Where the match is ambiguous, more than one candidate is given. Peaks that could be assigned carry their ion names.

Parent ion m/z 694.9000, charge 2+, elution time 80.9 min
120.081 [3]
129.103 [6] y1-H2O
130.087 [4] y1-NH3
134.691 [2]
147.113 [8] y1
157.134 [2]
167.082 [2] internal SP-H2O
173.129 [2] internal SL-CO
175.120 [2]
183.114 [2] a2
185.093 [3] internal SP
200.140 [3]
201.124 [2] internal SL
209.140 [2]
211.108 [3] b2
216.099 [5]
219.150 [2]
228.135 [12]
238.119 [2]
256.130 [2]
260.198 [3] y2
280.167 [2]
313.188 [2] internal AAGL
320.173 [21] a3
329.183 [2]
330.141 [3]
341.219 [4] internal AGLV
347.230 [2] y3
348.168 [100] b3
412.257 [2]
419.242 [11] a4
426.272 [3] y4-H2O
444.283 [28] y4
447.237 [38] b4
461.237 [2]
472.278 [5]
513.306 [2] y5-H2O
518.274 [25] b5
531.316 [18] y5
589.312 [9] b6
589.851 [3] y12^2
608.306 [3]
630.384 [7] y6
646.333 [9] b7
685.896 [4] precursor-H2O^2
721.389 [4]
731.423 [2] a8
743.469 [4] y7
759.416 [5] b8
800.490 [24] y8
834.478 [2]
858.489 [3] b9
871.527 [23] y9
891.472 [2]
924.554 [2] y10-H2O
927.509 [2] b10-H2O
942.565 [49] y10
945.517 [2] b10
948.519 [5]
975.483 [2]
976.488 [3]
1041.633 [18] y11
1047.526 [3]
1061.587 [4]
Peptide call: LN[Ammonia-loss]HVAAGLVSPSLK, 75%; alternatively something else, 25%

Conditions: The sample material stems from Homo sapiens. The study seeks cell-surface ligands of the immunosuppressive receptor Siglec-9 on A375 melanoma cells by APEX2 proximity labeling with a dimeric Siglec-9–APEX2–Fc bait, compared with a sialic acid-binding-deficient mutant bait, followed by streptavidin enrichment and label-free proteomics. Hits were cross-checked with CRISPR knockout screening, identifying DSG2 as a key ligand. Sample details: strain: A375 melanoma cell line; material: cells; extract: streptavidin enrichment of biotinylated proteins. Protein cleavage by trypsin. Note that the data were acquired on Q Exactive with HCD fragmentation.